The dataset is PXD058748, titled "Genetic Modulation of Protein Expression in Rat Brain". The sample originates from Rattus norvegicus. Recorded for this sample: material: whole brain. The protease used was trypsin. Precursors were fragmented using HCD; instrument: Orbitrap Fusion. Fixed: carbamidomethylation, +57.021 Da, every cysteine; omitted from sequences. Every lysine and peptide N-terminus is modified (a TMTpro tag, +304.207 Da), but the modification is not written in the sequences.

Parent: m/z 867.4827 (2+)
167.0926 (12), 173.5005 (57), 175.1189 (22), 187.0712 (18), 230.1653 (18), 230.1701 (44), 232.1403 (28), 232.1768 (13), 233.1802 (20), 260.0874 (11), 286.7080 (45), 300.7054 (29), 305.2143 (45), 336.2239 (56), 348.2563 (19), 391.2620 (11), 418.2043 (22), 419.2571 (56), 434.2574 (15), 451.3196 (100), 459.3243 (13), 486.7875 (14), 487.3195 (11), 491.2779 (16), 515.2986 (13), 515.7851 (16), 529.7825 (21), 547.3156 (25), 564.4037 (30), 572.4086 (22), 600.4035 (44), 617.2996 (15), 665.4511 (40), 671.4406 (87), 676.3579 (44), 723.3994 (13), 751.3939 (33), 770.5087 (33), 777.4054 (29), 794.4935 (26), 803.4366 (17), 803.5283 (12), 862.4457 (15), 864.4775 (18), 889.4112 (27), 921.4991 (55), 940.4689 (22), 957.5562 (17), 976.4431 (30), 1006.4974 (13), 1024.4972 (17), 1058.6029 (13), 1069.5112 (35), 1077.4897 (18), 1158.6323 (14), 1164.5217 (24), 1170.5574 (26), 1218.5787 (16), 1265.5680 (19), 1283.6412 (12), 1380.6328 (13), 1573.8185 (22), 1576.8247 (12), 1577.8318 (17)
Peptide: NQETYETLK
Confidence: very high
Modifications: only the fixed ones
Molecular formula: C64[13C]14H126N14[15N]4O25
Calculated monoisotopic mass: 1732.9493 Da
Error: +0.9 ppm
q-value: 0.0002
Source protein: High affinity immunoglobulin epsilon receptor subunit gamma (Fcer1g, P20411)
Species: Rattus norvegicus
Order not fixed by the main ion series: none
Marked peaks: 305.2143 whole tag, 391.2620 a1, 419.2571 b1, 451.3196 y1, 547.3156 b2, 564.4037 y2, 665.4511 y3, 676.3579 b3, 777.4054 b4, 794.4935 y4, 940.4689 b5, 957.5562 y5, 1058.6029 y6, 1069.5112 b6, 1170.5574 b7, 1283.6412 b8